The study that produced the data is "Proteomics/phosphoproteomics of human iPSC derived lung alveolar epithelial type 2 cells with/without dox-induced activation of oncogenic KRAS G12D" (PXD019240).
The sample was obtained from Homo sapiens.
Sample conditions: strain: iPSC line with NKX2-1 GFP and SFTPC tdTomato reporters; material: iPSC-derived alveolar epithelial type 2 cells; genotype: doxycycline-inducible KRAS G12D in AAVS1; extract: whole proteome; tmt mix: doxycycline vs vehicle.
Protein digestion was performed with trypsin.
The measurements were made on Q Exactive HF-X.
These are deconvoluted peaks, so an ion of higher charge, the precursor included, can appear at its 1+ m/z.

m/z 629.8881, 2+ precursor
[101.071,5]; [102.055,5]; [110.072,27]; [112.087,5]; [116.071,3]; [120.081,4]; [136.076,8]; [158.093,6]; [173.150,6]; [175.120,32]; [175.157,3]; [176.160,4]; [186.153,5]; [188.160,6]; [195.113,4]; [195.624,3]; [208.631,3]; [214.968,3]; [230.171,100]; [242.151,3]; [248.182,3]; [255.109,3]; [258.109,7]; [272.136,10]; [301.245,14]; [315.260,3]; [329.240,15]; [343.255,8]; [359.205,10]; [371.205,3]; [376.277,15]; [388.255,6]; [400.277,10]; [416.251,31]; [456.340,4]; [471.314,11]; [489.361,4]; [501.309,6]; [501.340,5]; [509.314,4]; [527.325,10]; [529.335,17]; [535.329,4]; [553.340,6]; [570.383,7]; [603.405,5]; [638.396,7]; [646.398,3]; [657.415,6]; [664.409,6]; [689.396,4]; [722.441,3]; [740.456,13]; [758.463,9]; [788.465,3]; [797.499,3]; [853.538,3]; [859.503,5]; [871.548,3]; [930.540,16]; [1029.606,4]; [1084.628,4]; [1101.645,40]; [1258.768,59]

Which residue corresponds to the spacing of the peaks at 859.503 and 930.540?
The separation is 71.037, consistent with alanine (A) at residue mass 71.037.

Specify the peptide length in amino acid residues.
Number of residues: 10.

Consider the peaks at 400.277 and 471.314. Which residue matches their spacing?
The gap amounts to 71.037; the matching residue is alanine (A) at residue mass 71.037.

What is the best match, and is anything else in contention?
[TMT6plex]-VAAVSTIVNR (confidence 99%)

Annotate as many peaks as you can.
* 112.087 = imm R-NH3
* 158.093 = y1-NH3
* 175.120 = y1
* 230.171 = intact tag
* 242.151 = internal-AAV
* 272.136 = y2-NH3
* 301.245 = a1
* 329.240 = b1
* 371.205 = y3-NH3
* 400.277 = b2
* 471.314 = b3
* 570.383 = b4
* 657.415 = b5
* 689.396 = y6
* 740.456 = b6-H2O
* 758.463 = b6
* 788.465 = y7
* 853.538 = b7-H2O
* 859.503 = y8
* 871.548 = b7
* 930.540 = y9
* 1258.768 = parent